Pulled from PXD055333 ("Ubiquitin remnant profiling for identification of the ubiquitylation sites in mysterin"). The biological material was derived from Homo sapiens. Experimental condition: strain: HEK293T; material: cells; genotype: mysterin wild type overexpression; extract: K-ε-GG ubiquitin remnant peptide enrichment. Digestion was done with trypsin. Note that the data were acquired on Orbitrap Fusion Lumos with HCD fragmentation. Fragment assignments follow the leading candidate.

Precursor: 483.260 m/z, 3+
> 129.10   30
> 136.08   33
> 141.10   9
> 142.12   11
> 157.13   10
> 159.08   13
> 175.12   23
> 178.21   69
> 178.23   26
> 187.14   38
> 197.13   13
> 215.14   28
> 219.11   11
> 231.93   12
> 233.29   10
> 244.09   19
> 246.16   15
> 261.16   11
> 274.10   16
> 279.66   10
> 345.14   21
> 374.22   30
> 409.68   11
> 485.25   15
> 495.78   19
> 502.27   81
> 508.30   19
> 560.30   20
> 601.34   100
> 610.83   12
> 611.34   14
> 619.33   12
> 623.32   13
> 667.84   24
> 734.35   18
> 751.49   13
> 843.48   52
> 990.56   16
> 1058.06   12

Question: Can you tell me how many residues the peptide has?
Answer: Number of residues: 12.

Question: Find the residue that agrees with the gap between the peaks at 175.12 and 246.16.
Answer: The difference is 71.04, which corresponds to alanine (A), residue mass 71.04.

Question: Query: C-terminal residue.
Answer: Arginine, R.

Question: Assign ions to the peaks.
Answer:
y(1) +R: 175.12
y(2) +A: 246.16
y(3) +Q: 374.22
y(4) +Q: 502.27
y(5) +V: 601.34
y(6) +K[GG]: 843.48
y(7)^2 +F: 495.78
y(11)^2: 667.84
b(2) +IT: 215.14
b(2)-H2O: 197.13
a(2): 187.14
int. TG: 159.08
int. AF: 219.11
int. GDA: 244.09
int. TGD: 274.10
int. TGDA: 345.14

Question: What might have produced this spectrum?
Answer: ITGDAFK[GG]VQQAR (confidence 0.99)